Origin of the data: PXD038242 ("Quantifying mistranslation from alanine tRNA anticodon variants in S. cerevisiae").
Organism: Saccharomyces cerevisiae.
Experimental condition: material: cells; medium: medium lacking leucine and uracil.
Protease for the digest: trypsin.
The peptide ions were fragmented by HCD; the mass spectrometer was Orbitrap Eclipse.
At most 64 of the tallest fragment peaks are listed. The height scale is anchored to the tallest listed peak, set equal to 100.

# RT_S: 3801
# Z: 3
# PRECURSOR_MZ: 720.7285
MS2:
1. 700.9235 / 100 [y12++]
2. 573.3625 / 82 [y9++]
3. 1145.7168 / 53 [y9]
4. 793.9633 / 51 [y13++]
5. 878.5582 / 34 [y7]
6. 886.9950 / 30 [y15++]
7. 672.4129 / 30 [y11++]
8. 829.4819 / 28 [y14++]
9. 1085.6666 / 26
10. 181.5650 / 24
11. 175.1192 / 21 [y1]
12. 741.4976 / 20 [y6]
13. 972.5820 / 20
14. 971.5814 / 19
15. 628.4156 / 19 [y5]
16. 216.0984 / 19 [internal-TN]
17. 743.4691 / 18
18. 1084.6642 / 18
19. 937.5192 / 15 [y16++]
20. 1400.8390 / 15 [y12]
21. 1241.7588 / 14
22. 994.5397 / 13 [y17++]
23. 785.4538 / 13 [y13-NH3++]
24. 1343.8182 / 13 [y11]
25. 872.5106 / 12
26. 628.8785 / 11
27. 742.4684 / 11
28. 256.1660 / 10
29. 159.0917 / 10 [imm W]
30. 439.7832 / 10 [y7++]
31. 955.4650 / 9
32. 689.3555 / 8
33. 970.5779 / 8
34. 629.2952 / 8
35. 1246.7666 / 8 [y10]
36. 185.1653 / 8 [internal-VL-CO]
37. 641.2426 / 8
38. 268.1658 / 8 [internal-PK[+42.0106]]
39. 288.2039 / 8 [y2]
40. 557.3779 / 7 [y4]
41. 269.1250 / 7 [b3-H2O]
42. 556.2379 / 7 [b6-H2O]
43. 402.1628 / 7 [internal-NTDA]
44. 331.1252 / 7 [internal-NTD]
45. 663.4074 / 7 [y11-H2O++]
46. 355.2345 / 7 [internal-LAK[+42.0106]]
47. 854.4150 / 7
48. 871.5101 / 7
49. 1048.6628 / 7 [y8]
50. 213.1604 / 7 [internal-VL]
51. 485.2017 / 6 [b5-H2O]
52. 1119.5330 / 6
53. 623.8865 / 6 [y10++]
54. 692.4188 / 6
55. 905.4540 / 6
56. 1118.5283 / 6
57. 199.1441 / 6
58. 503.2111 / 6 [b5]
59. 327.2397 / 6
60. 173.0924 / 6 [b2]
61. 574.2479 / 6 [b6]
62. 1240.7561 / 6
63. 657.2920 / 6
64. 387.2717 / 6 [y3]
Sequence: ATNTDAWGPTPK[+42.0106]HLAK[+42.0106]VLR
How sure: 0.90
Not ruled out: n/a
Elemental formula: C97H154N28O28; Calculated monoisotopic mass: 2159.1487 Da; Precursor error: +6.9 ppm; Matched intensity: 71%; Bonds covered: 17 of 18; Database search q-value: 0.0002; From protein: Epsin-5 (ENT5, Q03769); Organism: Saccharomyces cerevisiae